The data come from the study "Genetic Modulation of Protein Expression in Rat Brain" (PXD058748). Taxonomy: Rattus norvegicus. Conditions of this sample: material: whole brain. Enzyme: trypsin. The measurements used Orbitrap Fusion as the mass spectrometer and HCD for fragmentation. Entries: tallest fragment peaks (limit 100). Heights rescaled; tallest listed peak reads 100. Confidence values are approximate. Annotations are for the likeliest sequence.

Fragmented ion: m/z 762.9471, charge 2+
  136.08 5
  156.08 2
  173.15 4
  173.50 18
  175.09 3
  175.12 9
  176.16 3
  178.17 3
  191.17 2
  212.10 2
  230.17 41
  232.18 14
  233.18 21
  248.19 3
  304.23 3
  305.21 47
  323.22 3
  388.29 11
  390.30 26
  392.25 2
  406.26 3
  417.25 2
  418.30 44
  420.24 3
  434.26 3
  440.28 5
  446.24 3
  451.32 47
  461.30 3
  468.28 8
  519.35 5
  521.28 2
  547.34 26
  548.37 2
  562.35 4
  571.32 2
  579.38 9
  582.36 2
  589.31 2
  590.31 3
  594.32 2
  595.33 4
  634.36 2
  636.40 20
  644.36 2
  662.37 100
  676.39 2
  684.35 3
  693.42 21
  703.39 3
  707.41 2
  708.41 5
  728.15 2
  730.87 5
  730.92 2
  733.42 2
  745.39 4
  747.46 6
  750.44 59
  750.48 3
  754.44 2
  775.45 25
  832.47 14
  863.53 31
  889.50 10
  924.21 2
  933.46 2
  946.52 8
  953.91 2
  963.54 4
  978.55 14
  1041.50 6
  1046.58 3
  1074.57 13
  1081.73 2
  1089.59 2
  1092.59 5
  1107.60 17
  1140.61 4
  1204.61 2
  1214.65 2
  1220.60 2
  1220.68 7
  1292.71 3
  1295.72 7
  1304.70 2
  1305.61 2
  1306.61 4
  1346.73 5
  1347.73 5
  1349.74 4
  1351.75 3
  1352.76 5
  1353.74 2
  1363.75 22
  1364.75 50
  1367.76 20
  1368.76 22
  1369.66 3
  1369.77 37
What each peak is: y5 at 750.44; whole tag at 305.21; y1 at 451.32; b2 at 547.34; b4 at 775.45; y4 at 693.42; y3 at 636.40; y7 at 978.55; b5 at 832.47; b8 at 1074.57; b6 at 889.50; y2 at 579.38; b7 at 946.52; a4 at 747.46; a2 at 519.35; y2-NH3 at 562.35; a8 at 1046.58; b1 at 434.26; a1 at 406.26; parent-NH3²⁺ at 754.44; y5-NH3 at 733.42
Ranking: {"[TMTpro]-EIEVGGGQK[TMTpro]": "very high, 99%"}
Calculated mass: 1523.8805 Da
Share of listed intensity explained: 33%
Bonds covered: 7 of 8
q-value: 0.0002
Protein match: Small ribosomal subunit protein eS7 (rCG_42305, A6KG57)
Organism: Rattus norvegicus
Residues whose order the peaks leave open: E3-V4